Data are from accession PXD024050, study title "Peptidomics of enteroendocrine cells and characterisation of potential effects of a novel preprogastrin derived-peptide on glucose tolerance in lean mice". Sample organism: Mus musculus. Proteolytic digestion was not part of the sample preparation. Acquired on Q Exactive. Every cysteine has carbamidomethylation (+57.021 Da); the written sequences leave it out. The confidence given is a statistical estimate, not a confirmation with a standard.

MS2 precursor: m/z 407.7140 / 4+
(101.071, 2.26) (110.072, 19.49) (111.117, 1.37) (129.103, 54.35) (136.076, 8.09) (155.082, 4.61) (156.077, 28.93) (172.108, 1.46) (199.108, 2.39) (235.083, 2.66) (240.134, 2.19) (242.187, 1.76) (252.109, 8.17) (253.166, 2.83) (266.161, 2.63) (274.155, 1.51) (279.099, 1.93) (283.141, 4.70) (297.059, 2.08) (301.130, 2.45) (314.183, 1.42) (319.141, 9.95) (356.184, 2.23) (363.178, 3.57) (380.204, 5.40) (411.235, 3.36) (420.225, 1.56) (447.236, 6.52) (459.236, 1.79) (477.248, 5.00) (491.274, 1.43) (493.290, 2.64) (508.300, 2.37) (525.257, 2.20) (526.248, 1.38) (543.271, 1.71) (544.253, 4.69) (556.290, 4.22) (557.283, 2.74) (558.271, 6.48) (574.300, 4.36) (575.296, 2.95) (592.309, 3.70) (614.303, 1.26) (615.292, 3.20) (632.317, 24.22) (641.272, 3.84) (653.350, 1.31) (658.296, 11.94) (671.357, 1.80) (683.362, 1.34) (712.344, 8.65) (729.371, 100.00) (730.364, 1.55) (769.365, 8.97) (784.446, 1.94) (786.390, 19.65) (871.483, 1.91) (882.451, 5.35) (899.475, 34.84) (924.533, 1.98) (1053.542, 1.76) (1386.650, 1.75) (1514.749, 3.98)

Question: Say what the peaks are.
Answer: {"y1 +H": 156.077, "y2 +Y": 319.141, "y3 +K": 447.236, "y4 +Q": 575.296, "y5 +G": 632.317, "y6 +P": 729.371, "y11": 1386.650, "y12 +K": 1514.749, "b2 +LK": 242.187, "b4 +NH": 493.290, "b6 +KY": 784.446, "b7 +D": 899.475, "b9 +PG": 1053.542, "y2-H2O": 301.130, "y4-H2O": 557.283, "y4-NH3": 558.271, "y5-NH3": 615.292, "y6-NH3": 712.344, "b7-NH3": 882.451, "a7": 871.483, "internal-PG": 155.082, "internal-NH": 252.109, "internal-HK": 266.161, "internal-YD": 279.099, "internal-PGQ": 283.141, "internal-GQK": 314.183, "internal-KNH": 380.204, "internal-PGQK": 411.235, "internal-QKY": 420.225, "internal-GQKY": 477.248, "internal-KNHK": 508.300, "internal-NHKY": 543.271, "internal-HKYD": 544.253, "internal-PGQKY": 574.300, "imm(Q)": 101.071, "imm(H)": 110.072, "imm(Y)": 136.076}

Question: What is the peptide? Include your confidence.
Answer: LKNHKYDPGQKYH
Conf.: 0.99

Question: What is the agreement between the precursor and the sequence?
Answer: The calculated m/z is 407.7139, so the error is +0.1 ppm.

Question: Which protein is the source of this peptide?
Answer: Gastricsin (Pgc, Q9D7R7), residues 43 to 55.

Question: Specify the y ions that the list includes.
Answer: y1, y2, y3, y4, y5, y6, y11 and y12.

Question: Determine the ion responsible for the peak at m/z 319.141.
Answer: The peak at m/z 319.141 is y2: the last 2 residues (YH), charge 1+.